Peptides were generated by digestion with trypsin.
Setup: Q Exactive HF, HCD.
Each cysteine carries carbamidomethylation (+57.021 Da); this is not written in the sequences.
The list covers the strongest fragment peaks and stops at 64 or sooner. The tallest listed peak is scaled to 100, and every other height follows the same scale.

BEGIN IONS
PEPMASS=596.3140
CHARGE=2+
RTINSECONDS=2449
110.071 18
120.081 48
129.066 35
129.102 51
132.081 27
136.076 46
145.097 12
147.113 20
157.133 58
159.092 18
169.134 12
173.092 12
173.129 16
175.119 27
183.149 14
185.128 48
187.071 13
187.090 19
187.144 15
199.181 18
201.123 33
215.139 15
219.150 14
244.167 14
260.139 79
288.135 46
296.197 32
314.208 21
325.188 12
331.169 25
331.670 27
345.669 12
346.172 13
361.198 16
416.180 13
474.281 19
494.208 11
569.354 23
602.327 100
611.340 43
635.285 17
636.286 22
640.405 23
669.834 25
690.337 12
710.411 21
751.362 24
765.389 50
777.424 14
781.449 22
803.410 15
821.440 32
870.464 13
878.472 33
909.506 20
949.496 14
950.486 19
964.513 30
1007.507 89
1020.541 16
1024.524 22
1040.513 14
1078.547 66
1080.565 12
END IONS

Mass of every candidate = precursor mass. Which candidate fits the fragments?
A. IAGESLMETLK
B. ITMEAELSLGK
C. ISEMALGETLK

The answer is IAGESLMETLK, option A.

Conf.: good
Peak annotations:
- 147.113: y1
- 821.440: y7
- 950.486: y8
- 1007.507: y9
- 1078.547: y10
- 185.128: b2
- 129.102: y1-H2O
- 157.133: a2